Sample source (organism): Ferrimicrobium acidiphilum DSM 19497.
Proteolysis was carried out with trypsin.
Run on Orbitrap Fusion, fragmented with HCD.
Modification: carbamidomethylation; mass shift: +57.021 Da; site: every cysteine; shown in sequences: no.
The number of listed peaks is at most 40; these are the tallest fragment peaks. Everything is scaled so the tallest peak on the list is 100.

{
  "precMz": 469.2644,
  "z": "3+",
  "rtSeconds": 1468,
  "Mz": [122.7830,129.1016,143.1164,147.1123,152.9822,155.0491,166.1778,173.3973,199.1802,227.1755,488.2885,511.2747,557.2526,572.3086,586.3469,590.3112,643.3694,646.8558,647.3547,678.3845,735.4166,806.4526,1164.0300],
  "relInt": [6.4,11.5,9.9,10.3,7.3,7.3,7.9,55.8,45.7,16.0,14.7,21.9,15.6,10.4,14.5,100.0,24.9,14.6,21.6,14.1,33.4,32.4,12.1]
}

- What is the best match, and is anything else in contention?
  IISASQAGFIDRK (high)

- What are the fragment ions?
  129.1016 (y1-H2O), 147.1123 (y1), 199.1802 (a2), 227.1755 (b2), 511.2747 (y9 2+), 590.3112 (y11 2+), 646.8558 (y12 2+), 647.3547 (y12 2+ iso1), 678.3845 (y5), 735.4166 (y6), 806.4526 (y7)

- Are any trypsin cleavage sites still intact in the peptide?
  Cleavage did not occur after R12; the total is 1.

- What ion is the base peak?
  Ion: y11 2+. m/z: 590.3112. Corresponds to the last 11 residues (SASQAGFIDRK), charge 2+.